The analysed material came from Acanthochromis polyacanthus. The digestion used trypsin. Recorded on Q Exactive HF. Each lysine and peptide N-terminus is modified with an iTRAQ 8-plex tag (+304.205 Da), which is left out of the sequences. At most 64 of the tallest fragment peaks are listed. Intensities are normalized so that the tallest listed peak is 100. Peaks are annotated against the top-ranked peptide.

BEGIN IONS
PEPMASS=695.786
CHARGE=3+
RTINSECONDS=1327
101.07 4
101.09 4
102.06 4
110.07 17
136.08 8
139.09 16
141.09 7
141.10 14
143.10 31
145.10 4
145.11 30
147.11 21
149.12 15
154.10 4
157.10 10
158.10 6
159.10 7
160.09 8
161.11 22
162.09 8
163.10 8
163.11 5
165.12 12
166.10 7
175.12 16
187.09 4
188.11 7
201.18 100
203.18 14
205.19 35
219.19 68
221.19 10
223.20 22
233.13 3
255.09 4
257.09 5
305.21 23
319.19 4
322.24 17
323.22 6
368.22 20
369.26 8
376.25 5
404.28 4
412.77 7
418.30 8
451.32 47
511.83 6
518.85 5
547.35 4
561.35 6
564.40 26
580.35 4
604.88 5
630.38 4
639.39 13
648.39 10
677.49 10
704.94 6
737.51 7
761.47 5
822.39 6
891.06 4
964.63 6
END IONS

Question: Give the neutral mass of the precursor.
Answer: Result 2084.336 Da; calc: (m/z − 1.00728) × 3.

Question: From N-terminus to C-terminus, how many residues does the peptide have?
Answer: The peptide has 11 residues.

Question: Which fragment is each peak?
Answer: 451.32 [y1], 564.40 [y2], 677.49 [y3], 964.63 [y6], 737.51 [b1], 369.26 [b1^2], 412.77 [b2^2], 511.83 [b4^2], 561.35 [b5^2], 604.88 [b6^2], 648.39 [b7^2], 704.94 [b8^2], 761.47 [b9^2], 639.39 [b7-18^2], 305.21 [intact tag]

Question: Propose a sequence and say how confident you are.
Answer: KSPTVSSLILK
Conf.: firm